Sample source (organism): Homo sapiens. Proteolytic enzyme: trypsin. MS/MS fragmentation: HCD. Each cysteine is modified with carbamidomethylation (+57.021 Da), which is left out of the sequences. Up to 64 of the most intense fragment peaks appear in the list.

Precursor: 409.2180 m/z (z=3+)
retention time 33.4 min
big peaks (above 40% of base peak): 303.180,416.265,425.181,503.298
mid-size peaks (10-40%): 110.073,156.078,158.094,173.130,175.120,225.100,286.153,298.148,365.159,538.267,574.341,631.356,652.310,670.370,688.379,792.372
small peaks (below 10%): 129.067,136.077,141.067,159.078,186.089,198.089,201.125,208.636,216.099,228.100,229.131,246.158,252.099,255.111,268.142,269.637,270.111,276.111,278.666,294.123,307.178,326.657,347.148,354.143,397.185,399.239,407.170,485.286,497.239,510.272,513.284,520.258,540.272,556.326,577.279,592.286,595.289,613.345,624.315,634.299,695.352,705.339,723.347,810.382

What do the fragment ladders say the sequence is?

The neutral mass is 1224.632 Da for the 3+ precursor at m/z 409.2180.

y series, read from the C-terminus, starting from water plus a proton (19.018):
y1 175.120: +156.102 = R
y2 246.158: +71.038 = A
y3 303.180: +57.022 = G
y4 416.265: +113.085 = L/I
y5 503.298: +87.033 = S
y6 574.341: +71.043 = A
y7 631.356: +57.015 = G
y8 688.379: +57.023 = G
From the last y ion up to MH+: 537.26 = a gap, left open

b fragments, read from the N-terminus, starting with one proton (1.007):
b? 354.143: +353.136 = a gap, left open
b? 425.181: +71.038 = A
b? 538.267: +113.086 = L/I
b? 595.289: +57.022 = G
b? 652.310: +57.021 = G
b? 723.347: +71.037 = A
b? 810.382: +87.035 = S

Putting the steps together: [353.136]ALGGASLGAR. This is not a full sequence. Any L could be I.

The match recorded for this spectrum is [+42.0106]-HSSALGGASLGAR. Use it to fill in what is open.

- [+42.0106]-HSS: calculated 353.134, observed 353.136
Calculated mass 1224.621 Da; observed 1224.632 Da.

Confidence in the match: 99%
Matched peaks: 175.12 y1 | 246.16 y2 | 303.18 y3 | 416.27 y4 | 208.64 y4++ | 503.30 y5 | 574.34 y6 | 631.36 y7 | 688.38 y8 | 354.14 b3 | 425.18 b4 | 538.27 b5 | 269.64 b5++ | 595.29 b6 | 298.15 b6++ | 652.31 b7 | 326.66 b7++ | 723.35 b8 | 810.38 b9 | 158.09 y1-NH3 | 229.13 y2-NH3 | 286.15 y3-NH3 | 399.24 y4-NH3 | 485.29 y5-H2O | 556.33 y6-H2O | 278.67 y6-H2O++ | 613.35 y7-H2O | 307.18 y7-H2O++ | 670.37 y8-H2O | 407.17 b4-H2O | 520.26 b5-H2O | 577.28 b6-H2O | 634.30 b7-H2O | 705.34 b8-H2O | 792.37 b9-H2O | 397.19 a4 | 510.27 a5 | 624.32 a7 | 695.35 a8 | 129.07 int(GA) | 141.07 int(SA-H2O) | 159.08 int(SA) | 173.13 int(SL-CO) | 186.09 int(GGA) | 198.09 int(GAS-H2O) | 201.13 int(SL) | 216.10 int(GAS) | 110.07 Imm-H